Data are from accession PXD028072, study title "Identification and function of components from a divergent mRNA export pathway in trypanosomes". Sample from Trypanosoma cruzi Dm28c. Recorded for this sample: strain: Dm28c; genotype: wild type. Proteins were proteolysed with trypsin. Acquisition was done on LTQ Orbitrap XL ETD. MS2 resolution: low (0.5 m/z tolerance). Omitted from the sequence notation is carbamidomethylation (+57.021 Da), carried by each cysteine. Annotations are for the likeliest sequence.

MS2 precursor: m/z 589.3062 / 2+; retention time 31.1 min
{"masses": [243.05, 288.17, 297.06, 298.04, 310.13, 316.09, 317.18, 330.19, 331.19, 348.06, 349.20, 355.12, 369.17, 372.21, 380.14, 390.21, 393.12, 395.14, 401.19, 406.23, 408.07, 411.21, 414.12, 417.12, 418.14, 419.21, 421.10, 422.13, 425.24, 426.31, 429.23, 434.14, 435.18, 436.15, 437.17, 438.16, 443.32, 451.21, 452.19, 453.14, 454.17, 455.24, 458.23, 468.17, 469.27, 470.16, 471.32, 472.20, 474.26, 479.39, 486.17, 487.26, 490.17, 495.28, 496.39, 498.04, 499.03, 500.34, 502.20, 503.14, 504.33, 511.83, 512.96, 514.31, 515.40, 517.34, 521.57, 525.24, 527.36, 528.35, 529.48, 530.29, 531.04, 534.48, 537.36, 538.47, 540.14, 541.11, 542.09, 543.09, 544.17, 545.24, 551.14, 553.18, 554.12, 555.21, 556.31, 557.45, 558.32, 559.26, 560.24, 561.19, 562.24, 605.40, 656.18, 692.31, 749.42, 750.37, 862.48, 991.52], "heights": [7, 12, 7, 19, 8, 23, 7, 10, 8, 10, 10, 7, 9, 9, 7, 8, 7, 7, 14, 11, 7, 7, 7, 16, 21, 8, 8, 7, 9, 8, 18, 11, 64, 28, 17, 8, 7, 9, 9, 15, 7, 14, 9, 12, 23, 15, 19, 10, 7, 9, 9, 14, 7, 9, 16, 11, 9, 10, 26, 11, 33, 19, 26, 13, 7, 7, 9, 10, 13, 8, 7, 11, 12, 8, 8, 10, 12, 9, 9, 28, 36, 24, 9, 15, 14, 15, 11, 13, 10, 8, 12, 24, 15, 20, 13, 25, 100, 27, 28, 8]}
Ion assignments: y4 at 504.33, y5 +T at 605.40, y6 +S at 692.31, y7 +G at 749.42, y8 +L at 862.48, y9 +E at 991.52, y9(2+) at 496.39, b3 +VSE at 316.09, b4 +L at 429.23, b5 +G at 486.17, b4-18 at 411.21, y2 or a3 at 288.17, y4-17 or y9-18(2+) at 487.26, y7 13C at 750.37
Suggested sequence: VSELGSTSEIR
Certainty: 99%
Modified residues: none
Calculated mass: 1176.5986 Da
Precursor mass error: -0.7 ppm
Explained intensity: 24%
Bonds covered: 6 of 10
Taxon: Trypanosoma cruzi
Order taken from the database: V1-S2, S8-R11